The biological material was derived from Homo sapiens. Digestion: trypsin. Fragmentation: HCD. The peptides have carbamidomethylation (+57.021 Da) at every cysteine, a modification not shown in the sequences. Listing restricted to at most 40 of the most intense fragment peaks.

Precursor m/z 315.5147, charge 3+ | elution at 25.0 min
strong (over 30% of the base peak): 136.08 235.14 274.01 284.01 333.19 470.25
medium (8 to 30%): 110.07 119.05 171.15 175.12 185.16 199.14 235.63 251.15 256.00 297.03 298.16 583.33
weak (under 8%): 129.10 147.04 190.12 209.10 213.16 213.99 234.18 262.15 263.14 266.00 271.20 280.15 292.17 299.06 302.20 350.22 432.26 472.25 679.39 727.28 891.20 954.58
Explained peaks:
110.07: imm(H)
136.08: imm(Y)
171.15: internal VV-CO
175.12: y1
185.16: internal VL-CO
199.14: internal VV
209.10: internal HA
213.16: internal VL
235.14: a2
235.63: y4++
251.15: internal LH
262.15: y2
263.14: b2
292.17: y5++
333.19: y3
350.22: internal VLH
470.25: y4
583.33: y5
Sequences that fit:
#1 YVVLHASR (99%)
PTMs: none | Calculated mass: 943.5240 Da | Matched intensity: 61% | Bond coverage: 6 of 7